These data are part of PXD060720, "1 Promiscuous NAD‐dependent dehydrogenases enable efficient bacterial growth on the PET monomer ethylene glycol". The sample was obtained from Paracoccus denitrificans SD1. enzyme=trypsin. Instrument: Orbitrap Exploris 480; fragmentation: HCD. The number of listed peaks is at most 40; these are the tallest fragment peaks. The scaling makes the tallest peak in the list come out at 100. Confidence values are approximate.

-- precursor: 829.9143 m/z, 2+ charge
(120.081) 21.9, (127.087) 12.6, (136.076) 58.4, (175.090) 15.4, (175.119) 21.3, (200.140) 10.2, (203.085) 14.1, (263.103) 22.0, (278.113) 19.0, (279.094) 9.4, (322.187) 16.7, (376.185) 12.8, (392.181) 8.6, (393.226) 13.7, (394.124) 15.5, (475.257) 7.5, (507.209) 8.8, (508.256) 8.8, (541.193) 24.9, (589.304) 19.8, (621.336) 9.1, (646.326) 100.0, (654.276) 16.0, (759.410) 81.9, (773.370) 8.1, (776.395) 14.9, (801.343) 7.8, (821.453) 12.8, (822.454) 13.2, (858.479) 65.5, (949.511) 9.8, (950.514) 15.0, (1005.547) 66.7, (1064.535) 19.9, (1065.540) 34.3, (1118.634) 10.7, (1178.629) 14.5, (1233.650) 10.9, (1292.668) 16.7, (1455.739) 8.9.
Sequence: FDYDLFVIGGGSGGVR
Match probability: 99%
Also possible: none in contention
Calculated mass: 1657.8100 Da; Precursor mass error: +2.4 ppm; Cleavages seen: 10 of 15; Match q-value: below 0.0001; Residues whose order the peaks leave open: F1-D2, S12-V15
Assigned peaks: 175.12 -> y1, 475.26 -> y5, 589.30 -> y7, 646.33 -> y8, 759.41 -> y9, 858.48 -> y10, 1005.55 -> y11, 1118.63 -> y12, 1233.65 -> y13, 263.10 -> b2, 541.19 -> b4, 654.28 -> b5, 801.34 -> b6, 376.19 -> int. DLF, 392.18 -> int. YDL, 394.12 -> int. DYD, 507.21 -> int. DYDL, 120.08 -> imm. F, 136.08 -> imm. Y